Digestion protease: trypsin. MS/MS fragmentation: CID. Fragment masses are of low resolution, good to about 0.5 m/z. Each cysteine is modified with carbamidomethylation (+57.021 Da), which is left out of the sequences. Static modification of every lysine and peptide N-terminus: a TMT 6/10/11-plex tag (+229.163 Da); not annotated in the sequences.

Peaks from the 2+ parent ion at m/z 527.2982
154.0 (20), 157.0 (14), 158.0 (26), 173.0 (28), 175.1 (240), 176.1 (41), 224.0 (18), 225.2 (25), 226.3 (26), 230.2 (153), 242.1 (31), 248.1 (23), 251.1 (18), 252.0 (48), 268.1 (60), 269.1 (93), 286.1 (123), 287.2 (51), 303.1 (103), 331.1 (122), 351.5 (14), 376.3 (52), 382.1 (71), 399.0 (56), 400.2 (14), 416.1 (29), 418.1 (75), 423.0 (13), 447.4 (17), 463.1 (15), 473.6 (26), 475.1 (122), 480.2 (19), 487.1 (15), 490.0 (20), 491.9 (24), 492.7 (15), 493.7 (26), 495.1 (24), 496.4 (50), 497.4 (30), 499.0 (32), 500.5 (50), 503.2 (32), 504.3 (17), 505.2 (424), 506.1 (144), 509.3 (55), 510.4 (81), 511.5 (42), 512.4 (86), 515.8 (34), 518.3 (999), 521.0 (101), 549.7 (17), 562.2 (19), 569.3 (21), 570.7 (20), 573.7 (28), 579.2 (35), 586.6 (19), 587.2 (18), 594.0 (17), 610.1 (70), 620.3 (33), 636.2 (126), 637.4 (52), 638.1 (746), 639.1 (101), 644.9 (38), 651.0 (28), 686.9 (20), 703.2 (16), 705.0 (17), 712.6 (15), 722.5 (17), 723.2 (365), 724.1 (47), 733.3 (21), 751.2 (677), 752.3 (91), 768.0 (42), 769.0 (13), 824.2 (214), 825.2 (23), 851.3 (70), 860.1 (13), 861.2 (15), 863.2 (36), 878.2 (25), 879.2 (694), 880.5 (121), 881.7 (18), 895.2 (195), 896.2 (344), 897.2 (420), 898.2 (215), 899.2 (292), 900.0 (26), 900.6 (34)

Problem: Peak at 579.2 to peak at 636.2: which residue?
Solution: Difference 57.0, in line with glycine (G) (residue mass 57.0).

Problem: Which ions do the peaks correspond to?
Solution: y1 +R 175.1, y3 +LQ 416.1, y4 +Y 579.2, y5 +G 636.2, y6 +S 723.2, b1 +T 331.1, b2 +S 418.1, b3 +G 475.1, b4 +Y 638.1, b5 +L 751.2, b6 +Q 879.2, y1-NH3 158.0, b5-H2O 733.3, a6 851.3, a1 or y2 303.1, parent-H2O^2 518.3, b4 isotope 639.1, y6 isotope 724.1, b5 isotope 752.3

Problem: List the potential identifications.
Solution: TSGYLQR
Probability correct: 0.99

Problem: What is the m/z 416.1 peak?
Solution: m/z 416.1 is identified as y3, representing the last 3 residues (LQR), charge 1+.